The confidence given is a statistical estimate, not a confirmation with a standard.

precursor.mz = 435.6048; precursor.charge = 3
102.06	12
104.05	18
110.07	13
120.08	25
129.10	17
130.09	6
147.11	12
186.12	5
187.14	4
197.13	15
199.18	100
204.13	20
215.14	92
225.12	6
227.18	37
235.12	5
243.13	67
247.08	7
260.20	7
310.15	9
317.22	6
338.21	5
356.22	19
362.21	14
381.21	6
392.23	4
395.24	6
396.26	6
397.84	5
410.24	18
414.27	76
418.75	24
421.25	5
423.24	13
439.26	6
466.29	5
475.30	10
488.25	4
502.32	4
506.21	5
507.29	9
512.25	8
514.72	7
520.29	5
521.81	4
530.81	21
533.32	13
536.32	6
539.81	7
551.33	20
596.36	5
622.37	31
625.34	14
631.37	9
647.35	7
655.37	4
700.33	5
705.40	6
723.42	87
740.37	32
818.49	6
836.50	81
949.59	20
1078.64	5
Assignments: 102.06 is immonium E; 110.07 is immonium H; 129.10 is y1-H2O; 130.09 is y1-NH3; 147.11 is y1; 186.12 is y2-H2O; 187.14 is internal-LT-CO; 197.13 is internal-LT-H2O; 199.18 is a2; 204.13 is y2; 215.14 is internal-LT; 225.12 is internal-LE-H2O; 227.18 is b2; 235.12 is internal-HP; 243.13 is internal-LE; 310.15 is internal-TAH; 317.22 is y3; 338.21 is b3-H2O; 356.22 is b3; 362.21 is y7++; 396.26 is y4-H2O; 410.24 is y8-NH3++; 414.27 is y4; 418.75 is y8++; 423.24 is internal-LTAH; 466.29 is y9-H2O++; 475.30 is y9++; 530.81 is y10-H2O++; 539.81 is y10++; 551.33 is y5; 596.36 is y11++; 622.37 is y6; 705.40 is y7-H2O; 723.42 is y7; 818.49 is y8-H2O; 836.50 is y8; 949.59 is y9; 1078.64 is y10
Call: ILEILTAHPLGK
Confidence: secure
PTMs: none; Molecular formula: C61H105N15O16; Calculated monoisotopic mass: 1303.7864 Da; Precursor error: +4.7 ppm; Backbone bonds with an ion: 11 of 11; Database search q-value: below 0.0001; Protein: Hydrogenase expression/formation protein (hypE, Q6M0J6); Location: 285-296; Organism: Methanococcus maripaludis; Measured neutral mass: 1303.793 Da; Order not fixed by the main ion series: none
Likely interfering peptide: MDLMSFK, charge 2, m/z 436.21; its peaks: 247.08 is b2; 381.21 is y3; 512.25 is y4; 625.34 is y5; 740.37 is y6

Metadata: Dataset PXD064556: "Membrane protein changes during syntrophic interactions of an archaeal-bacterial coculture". Species listed for the study: Nitratidesulfovibrio vulgaris str. Hildenborough and Methanococcus maripaludis S2. Sample details: treatment: monoculture; material: whole cells; medium: CCMA medium, anaerobic, 37 °C; time: stationary phase. Peptides were produced with trypsin as the protease. Data were collected with HCD fragmentation on Orbitrap Exploris 480.